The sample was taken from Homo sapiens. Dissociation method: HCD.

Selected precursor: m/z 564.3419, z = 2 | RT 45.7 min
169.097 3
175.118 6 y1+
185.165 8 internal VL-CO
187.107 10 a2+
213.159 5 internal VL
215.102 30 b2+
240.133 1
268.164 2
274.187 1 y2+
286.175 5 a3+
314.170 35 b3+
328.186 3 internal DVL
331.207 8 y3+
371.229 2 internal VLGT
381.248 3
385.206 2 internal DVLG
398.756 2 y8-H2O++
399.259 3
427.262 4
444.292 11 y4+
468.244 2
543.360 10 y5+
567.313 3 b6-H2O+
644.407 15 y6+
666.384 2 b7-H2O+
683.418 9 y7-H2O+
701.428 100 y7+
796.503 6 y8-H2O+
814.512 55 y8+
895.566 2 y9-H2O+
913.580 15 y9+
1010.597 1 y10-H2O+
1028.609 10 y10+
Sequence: VDVLGTVIGVR (near certain)
Mods: none | Elemental formula: C50H90N14O15 | From protein: CST complex subunit STN1 (STN1, Q9H668) | Position in protein: 57-67 | Precursor neutral mass: 1126.669 Da